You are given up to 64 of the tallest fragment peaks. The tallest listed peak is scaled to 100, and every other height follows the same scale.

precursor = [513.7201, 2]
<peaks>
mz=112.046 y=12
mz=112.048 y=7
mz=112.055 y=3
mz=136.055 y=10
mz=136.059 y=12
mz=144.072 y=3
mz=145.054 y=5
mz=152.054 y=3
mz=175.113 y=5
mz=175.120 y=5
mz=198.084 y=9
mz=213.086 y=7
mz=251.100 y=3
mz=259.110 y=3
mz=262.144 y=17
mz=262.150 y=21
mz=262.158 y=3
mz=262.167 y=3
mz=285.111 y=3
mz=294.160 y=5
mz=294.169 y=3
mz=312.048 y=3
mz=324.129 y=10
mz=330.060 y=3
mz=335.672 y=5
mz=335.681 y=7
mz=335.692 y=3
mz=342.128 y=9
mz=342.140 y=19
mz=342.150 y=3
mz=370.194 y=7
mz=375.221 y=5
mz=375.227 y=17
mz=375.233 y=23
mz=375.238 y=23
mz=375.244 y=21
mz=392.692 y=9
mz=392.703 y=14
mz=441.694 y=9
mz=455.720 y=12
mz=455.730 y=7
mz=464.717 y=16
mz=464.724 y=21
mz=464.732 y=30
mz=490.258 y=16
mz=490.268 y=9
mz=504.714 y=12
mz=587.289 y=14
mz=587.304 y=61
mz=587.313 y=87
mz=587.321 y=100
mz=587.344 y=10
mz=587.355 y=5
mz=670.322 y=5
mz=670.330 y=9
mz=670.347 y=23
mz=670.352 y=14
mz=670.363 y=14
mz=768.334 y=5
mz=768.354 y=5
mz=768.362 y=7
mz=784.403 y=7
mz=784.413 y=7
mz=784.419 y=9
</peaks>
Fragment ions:
  175.120 y1
  262.150 y2
  375.233 y3
  490.258 y4
  587.313 y5
  294.160 y5²⁺
  768.334 y6
  441.694 y7²⁺
  670.352 y6-H3PO4
  335.681 y6-H3PO4²⁺
  784.403 y7-H3PO4
  392.703 y7-H3PO4²⁺
  342.140 b4-H3PO4
  464.732 precursor-H3PO4²⁺
  504.714 precursor-H2O²⁺
Call: GSNT(ph)PDISR
Confidence in the match: secure, 99%
Monoisotopic mass: 1025.4179 Da; Error: +7.5 ppm; Explained intensity: 32%; Protein match: THO complex subunit 2 (CHLRE_12g507700v5, A0A2K3D2S9); Measured neutral mass: 1025.426 Da; Order not shown by the fragments: G1-S2

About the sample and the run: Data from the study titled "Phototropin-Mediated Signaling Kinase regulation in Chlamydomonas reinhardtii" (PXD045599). Species of origin: Chlamydomonas reinhardtii. Phosphoproteomics of Chlamydomonas reinhardtii wild type and phototropin mutant cells to find kinases in the phototropin signaling pathway. Cells were dark acclimated and then exposed to blue light. Enzymatic digestion was performed using trypsin. MS used: TripleTOF 5600.